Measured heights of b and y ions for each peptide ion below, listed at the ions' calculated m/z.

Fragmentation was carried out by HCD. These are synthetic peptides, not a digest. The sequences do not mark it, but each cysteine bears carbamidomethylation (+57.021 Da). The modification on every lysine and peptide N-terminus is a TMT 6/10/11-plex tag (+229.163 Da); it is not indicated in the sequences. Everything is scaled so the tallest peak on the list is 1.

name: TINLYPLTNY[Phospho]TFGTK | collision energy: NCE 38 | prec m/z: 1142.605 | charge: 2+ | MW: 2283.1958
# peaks
331.218  0.440 [b(1)]; 376.276  0.390 [y(1)]
444.302  0.290 [b(2)]; 477.323  0.140 [y(2)]
534.345  0.330 [y(3)]; 558.345  1.000 [b(3)]
671.429  0.860 [b(4)]; 677.336  0.010 [y(9)^2]
681.413  0.220 [y(4)]; 725.863  0.020 [y(10)^2]
782.461  0.160 [y(5)]; 834.492  0.670 [b(5)]
931.545  0.020 [b(6)]; 1025.491  0.070 [y(6)]
1044.629  0.060 [b(7)]; 1139.534  0.080 [y(7)]
1145.677  0.020 [b(8)]; 1240.581  0.090 [y(8)]
1259.720  0.020 [b(9)]; 1450.718  0.250 [y(10)]
1502.749  0.010 [b(10)]; 1613.781  0.050 [y(11)]
1726.865  0.020 [y(12)]

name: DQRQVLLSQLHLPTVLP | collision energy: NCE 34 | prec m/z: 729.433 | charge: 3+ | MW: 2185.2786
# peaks
116.071  0.170 [y(1)]; 229.155  0.080 [y(2)]
315.182  0.020 [b(3)^2]; 345.197  0.190 [b(1)]
428.746  0.020 [b(5)^2]; 485.288  0.030 [b(6)^2]
526.324  0.030 [y(5)]; 541.830  0.030 [b(7)^2]
585.346  0.040 [b(8)^2]; 649.375  0.550 [b(9)^2]
705.917  1.000 [b(10)^2]; 774.446  0.850 [b(11)^2]
830.988  0.450 [b(12)^2]; 930.039  0.050 [b(14)^2]
979.573  0.040 [b(15)^2]; 1082.652  0.020 [b(7)]
1297.743  0.020 [b(9)]; 1410.827  0.070 [b(10)]

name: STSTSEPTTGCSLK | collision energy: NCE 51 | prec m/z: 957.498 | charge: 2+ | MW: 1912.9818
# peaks
317.202  1.000 [b(1)]; 376.276  0.550 [y(1)]
418.250  0.630 [b(2)]; 489.360  0.150 [y(2)]
505.282  0.670 [b(3)]; 576.392  0.120 [y(3)]
606.330  0.470 [b(4)]; 693.362  0.290 [b(5)]
736.422  0.030 [y(4)]; 793.444  0.050 [y(5)]
822.404  0.180 [b(6)]; 894.492  0.020 [y(6)]
919.457  0.030 [b(7)]; 995.539  0.010 [y(7)]

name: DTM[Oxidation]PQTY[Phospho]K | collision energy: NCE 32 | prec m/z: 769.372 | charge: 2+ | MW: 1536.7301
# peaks
345.197  0.560 [b(1)]; 376.276  0.220 [y(1)]
446.245  0.370 [b(2)]; 473.236  0.140 [y(5)^2]
546.754  0.020 [y(6)^2]; 593.280  0.720 [b(3)]
619.305  0.140 [y(2)]; 818.392  0.070 [b(5)]
919.439  0.030 [b(6)]; 945.464  1.000 [y(5)]
1092.500  0.070 [y(6)]; 1193.547  0.110 [y(7)]

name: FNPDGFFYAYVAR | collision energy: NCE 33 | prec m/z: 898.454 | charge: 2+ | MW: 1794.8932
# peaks
175.119  0.500 [y(1)]; 246.156  0.090 [y(2)]
345.224  0.020 [y(3)]; 377.239  0.660 [b(1)]
491.282  0.770 [b(2)]; 508.288  0.100 [y(4)]
579.325  0.100 [y(5)]; 588.334  0.080 [b(3)]
703.361  0.510 [b(4)]; 742.388  0.090 [y(6)]
760.383  0.140 [b(5)]; 907.451  0.360 [b(6)]
1036.525  0.040 [y(8)]; 1054.520  0.290 [b(7)]
1093.547  1.000 [y(9)]; 1208.573  0.070 [y(10)]
1217.583  0.120 [b(8)]; 1288.620  0.220 [b(9)]
1305.626  0.530 [y(11)]; 1419.669  0.330 [y(12)]
1451.683  0.030 [b(10)]

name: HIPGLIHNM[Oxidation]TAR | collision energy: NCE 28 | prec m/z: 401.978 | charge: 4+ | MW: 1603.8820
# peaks
175.119  0.030 [y(1)]; 184.118  0.070 [b(1)^2]
240.660  0.010 [b(2)^2]; 246.156  0.020 [y(2)]
304.645  0.010 [y(5)^2]; 347.204  0.030 [y(3)]
367.229  1.000 [b(1)]; 373.174  0.110 [y(6)^2]
375.866  0.370 [y(10)^3]; 429.716  0.060 [y(7)^2]
480.313  0.240 [b(2)]; 486.258  0.030 [y(8)^2]
494.239  0.020 [y(4)]; 514.769  0.200 [y(9)^2]
563.295  0.300 [y(10)^2]; 608.282  0.080 [y(5)]
745.341  0.100 [y(6)]; 858.425  0.020 [y(7)]

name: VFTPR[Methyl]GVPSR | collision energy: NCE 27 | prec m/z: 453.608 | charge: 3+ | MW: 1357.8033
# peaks
175.119  0.750 [y(1)]; 180.106  0.080 [y(3)^2]
329.239  0.440 [b(1)]; 359.204  0.400 [y(3)]
391.735  0.360 [y(7)^2]; 422.766  0.220 [b(5)^2]
442.259  0.140 [y(8)^2]; 451.276  0.110 [b(6)^2]
458.272  0.110 [y(4)]; 476.307  0.270 [b(2)]
500.811  0.900 [b(7)^2]; 515.294  0.690 [y(5)]
515.793  0.280 [y(9)^2]; 577.355  0.470 [b(3)]
592.853  1.000 [b(9)^2]

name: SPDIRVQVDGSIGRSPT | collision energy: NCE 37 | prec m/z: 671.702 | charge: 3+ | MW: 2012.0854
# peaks
217.118  0.170 [y(2)]; 304.150  0.040 [y(3)]
317.202  0.150 [b(1)]; 399.737  0.040 [b(5)^2]
460.251  0.010 [y(4)]; 513.301  0.030 [b(7)^2]
517.273  0.040 [y(5)]; 529.282  1.000 [b(3)]
562.835  0.020 [b(8)^2]; 620.348  0.290 [b(9)^2]
630.357  0.020 [y(6)]; 642.366  0.030 [b(4)]
648.859  0.020 [b(10)^2]; 692.375  0.140 [b(11)^2]
742.913  0.800 [y(14)^2]; 748.917  0.030 [b(12)^2]
774.410  0.310 [y(8)]; 777.428  0.040 [b(13)^2]
848.952  0.040 [y(16)^2]; 855.478  0.020 [b(14)^2]
889.437  0.080 [y(9)]; 898.994  0.010 [b(15)^2]
988.506  0.040 [y(10)]; 1116.564  0.030 [y(11)]
1215.633  0.030 [y(12)]